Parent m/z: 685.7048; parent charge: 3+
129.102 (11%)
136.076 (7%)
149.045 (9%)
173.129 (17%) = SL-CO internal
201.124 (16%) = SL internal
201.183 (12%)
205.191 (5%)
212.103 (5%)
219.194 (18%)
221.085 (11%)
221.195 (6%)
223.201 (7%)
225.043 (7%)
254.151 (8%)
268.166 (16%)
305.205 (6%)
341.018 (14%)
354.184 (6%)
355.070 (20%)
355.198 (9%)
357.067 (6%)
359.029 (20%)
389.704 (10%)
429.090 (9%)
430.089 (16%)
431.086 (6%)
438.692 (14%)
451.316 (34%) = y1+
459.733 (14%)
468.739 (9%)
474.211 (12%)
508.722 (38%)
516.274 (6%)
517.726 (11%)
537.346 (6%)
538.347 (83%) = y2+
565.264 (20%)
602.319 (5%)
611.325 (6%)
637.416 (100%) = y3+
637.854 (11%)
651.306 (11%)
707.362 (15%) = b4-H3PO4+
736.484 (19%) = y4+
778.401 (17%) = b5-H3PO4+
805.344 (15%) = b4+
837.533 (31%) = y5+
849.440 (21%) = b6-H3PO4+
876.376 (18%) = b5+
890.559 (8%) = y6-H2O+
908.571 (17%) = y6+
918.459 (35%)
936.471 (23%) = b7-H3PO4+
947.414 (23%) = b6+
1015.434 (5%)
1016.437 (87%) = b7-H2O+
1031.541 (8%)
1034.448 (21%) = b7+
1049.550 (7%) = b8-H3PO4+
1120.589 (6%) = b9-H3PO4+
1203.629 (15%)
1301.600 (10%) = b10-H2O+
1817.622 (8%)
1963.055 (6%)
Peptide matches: {"[iTRAQ8plex]-S[Phospho]AFDAASLATVVSK[iTRAQ8plex]": 0.99}
PTMs: an iTRAQ 8-plex tag on the N-terminus, phosphorylation on S1 and an iTRAQ 8-plex tag on K14
Elemental formula: C74[13C]14H148N21[15N]2O30P
Monoisotopic mass: 2054.0910 Da
Error: +0.7 ppm
Residues whose order the peaks leave open: S1-D4

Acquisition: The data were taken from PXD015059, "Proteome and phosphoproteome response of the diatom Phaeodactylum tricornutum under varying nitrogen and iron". The sample derives from Phaeodactylum tricornutum. Analysis was carried out on LTQ Orbitrap Velos.